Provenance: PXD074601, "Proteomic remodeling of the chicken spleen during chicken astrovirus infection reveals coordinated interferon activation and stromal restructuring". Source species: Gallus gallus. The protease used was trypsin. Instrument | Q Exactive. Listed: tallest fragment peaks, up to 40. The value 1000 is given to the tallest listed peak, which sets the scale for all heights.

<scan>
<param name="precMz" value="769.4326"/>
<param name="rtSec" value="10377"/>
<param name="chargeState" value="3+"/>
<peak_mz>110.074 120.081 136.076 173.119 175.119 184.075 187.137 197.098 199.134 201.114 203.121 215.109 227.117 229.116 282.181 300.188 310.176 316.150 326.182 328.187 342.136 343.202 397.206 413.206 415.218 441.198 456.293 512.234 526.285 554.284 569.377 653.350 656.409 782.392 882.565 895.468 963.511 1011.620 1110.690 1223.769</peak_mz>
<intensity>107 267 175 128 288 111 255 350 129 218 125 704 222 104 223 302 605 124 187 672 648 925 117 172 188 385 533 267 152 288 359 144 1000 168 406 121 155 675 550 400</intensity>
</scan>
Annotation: y1 175.119 | int(DL) 229.116 | int(LPA) 282.181 | b3-H2O 310.176 | int(ISD) 316.150 | y3-NH3 326.182 | b3 328.187 | b4-H2O 397.206 | int(SDLP) 413.206 | b4 415.218 | int(PEDV) 441.198 | y4 456.293 | b5-H2O 512.234 | int(PEDVL) 554.284 | y5 569.377 | int(PEDVLV) 653.350 | y6 656.409 | y9 1011.620 | y10 1110.690 | y11 1223.769
Putative IDs:
1. [Acetyl]-ATISDLPEDVLVELLSLLPAR (secure)
Formula: C104H176N24O34 | Monoisotopic mass: 2305.2781 Da | Mass error: -0.9 ppm | Share of listed intensity explained: 56% | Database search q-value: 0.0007 | Source protein: F-box protein 44 (A0A8V0ZH27) | Position in protein: 2-22 | Observed mass: 2305.276 Da | Residues the ladder does not order: A1-I3, D5-V10, E13-L15, L18-A20